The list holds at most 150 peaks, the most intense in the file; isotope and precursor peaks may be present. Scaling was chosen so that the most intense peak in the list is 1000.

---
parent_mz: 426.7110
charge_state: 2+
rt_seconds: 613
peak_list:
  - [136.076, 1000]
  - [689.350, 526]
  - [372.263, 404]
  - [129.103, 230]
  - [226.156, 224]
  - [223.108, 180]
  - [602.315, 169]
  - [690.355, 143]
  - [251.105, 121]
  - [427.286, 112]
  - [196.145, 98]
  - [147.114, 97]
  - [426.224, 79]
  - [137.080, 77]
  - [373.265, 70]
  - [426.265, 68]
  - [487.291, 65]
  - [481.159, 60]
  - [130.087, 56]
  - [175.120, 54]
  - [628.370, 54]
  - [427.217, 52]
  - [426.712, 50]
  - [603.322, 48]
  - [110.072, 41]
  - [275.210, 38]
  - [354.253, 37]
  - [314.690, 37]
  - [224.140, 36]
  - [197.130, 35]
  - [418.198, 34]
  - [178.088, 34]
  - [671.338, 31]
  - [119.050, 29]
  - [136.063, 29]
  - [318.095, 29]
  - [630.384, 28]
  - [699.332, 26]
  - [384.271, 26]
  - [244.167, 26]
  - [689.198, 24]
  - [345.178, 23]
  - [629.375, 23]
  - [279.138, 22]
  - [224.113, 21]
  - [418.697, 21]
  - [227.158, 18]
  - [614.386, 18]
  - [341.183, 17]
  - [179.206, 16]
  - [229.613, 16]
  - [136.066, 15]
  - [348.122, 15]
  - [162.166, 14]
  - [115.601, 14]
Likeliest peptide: YSDDPKK, 99%
Molecular formula: C37H57N9O14 | Theoretical neutral mass: 851.4025 Da | Error: +5.8 ppm | Intensity explained: 80% | Backbone bonds with an ion: 6 of 6 | Specificity: one end was not made by the enzyme | Stretches of unproven order: none
What each peak is: y1+ at 147.11, y2+ at 275.21, y3+ at 372.26, y4+ at 487.29, y5+ at 602.32, y6+ at 689.35, y6++ at 345.18, b2+ at 251.11, b4+ at 481.16, y1-H2O+ at 129.10, y1-NH3+ at 130.09, y3-H2O+ at 354.25, y6-H2O+ at 671.34, b3-H2O+ at 348.12, a2+ at 223.11, parent-NH3++ at 418.20, parent++ at 426.71, internal-PK at 226.16, internal-SDD at 318.10, internal-DPK at 341.18, imm Y at 136.08, imm Y M+1 at 137.08, a2+ M+1 at 224.11, internal-PK M+1 at 227.16, y3+ M+1 at 373.27, parent-NH3++ M+1 at 418.70, parent++ M+1 at 427.22, y5+ M+1 at 603.32, y6+ M+1 at 690.36

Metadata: Sample conditions: material: cells; genotype: wild type; treatment: electron donor: methanol; dose: 20 mM; medium: sulfate basal medium with cobalt and vitamin B12; time: mid-exponential phase. Protein cleavage by trypsin. Fragmentation was carried out by HCD, with Orbitrap Exploris 480 as the instrument.